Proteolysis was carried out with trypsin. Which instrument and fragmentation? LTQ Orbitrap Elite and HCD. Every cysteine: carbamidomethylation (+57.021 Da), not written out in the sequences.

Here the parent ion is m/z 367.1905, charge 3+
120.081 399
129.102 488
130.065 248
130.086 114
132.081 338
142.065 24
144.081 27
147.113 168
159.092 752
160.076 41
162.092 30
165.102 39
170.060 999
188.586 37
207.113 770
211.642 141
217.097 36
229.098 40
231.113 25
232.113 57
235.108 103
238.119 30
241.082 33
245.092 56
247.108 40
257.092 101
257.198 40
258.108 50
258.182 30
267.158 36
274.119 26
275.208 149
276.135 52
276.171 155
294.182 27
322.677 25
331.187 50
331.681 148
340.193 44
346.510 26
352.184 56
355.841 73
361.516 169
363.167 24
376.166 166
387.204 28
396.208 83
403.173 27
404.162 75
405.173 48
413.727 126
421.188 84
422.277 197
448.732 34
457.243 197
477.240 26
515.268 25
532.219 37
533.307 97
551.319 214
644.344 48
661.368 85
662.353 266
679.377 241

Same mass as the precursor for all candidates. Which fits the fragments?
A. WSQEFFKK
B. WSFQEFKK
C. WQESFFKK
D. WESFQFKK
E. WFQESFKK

Option B: WSFQEFKK.

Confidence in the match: secure
Fragment matches:
147.113 → y1
275.208 → y2
422.277 → y3
211.642 → y3++
551.319 → y4
679.377 → y5
340.193 → y5++
413.727 → y6++
457.243 → y7++
274.119 → b2
421.188 → b3
129.102 → y1-H2O
130.086 → y1-NH3
257.198 → y2-H2O
258.182 → y2-NH3
533.307 → y4-H2O
267.158 → y4-H2O++
661.368 → y5-H2O
662.353 → y5-NH3
331.187 → y5-H2O++
331.681 → y5-NH3++
448.732 → y7-NH3++
403.173 → b3-H2O
532.219 → b4-NH3
361.516 → precursor-NH3+++
207.113 → internal SF-CO
217.097 → internal SF-H2O
235.108 → internal SF
258.108 → internal QE
276.135 → internal FQ
276.171 → internal FK
363.167 → internal SFQ
120.081 → Imm-F
159.092 → Imm-W